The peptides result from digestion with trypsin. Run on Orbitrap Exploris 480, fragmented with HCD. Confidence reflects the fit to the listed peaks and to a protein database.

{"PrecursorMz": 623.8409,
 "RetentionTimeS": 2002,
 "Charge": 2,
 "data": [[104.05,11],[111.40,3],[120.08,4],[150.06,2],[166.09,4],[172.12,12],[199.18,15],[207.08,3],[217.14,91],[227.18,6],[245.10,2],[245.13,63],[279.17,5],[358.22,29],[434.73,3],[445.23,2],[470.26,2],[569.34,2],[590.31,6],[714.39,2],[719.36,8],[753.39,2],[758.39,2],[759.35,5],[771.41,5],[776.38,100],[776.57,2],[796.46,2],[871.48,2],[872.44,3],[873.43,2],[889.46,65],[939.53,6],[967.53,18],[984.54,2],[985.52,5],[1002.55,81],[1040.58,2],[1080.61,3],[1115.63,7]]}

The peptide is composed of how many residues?
Residue count: 11.

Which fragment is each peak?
[(104.05, "imm M"), (150.06, "y1"), (199.18, "IL-CO internal"), (207.08, "y2"), (217.14, "a2"), (227.18, "IL internal"), (245.13, "b2"), (358.22, "b3"), (445.23, "y8²⁺"), (590.31, "y5"), (719.36, "y6"), (759.35, "y7-NH3"), (776.38, "y7"), (872.44, "y8-NH3"), (889.46, "y8"), (984.54, "y9-H2O"), (985.52, "y9-NH3"), (1002.55, "y9"), (1115.63, "y10")]

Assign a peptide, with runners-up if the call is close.
1. MILIGERINGM 0.99